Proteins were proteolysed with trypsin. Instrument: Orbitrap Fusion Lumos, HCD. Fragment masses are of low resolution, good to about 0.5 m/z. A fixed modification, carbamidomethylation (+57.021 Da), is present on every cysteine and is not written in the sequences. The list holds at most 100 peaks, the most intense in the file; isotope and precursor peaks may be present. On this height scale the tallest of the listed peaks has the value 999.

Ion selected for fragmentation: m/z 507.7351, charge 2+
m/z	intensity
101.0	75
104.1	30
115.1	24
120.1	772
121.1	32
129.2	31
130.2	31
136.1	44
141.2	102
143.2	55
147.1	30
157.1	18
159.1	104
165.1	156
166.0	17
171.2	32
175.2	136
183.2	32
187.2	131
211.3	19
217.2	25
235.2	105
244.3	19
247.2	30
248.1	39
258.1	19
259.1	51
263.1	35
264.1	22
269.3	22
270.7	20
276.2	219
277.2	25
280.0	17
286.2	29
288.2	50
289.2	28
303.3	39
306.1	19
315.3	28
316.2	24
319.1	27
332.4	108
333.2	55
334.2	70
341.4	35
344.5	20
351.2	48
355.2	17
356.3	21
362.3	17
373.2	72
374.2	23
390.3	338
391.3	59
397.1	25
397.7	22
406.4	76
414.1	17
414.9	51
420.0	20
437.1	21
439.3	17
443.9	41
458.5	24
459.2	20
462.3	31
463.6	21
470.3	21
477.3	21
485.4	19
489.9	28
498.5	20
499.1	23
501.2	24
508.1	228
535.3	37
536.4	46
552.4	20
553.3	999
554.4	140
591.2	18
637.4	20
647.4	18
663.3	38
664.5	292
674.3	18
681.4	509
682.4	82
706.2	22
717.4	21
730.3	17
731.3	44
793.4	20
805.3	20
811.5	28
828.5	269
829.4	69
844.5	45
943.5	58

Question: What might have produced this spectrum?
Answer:
  ADFQYSQR - 0.99

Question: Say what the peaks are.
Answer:
175.2 y1
303.3 y2
390.3 y3
553.3 y4
681.4 y5
828.5 y6
943.5 y7
187.2 b2
334.2 b3
462.3 b4
286.2 y2-NH3
373.2 y3-NH3
535.3 y4-H2O
663.3 y5-H2O
332.4 y5-H2O^2
159.1 a2
120.1 imm. F
136.1 imm. Y
374.2 y3-NH3 13C
391.3 y3 13C
554.4 y4 13C
682.4 y5 13C
829.4 y6 13C

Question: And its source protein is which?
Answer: Alpha/beta hydrolase domain-containing protein 17A (ABHD17A, Q96GS6, Homo sapiens), residues 74 to 81.

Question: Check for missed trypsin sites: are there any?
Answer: Missed cleavages: none.

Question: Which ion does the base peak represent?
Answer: m/z 553.3 is assigned as y4, that is, the last 4 residues (YSQR), charge 1+.

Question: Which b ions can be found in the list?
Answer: b2, b3 and b4.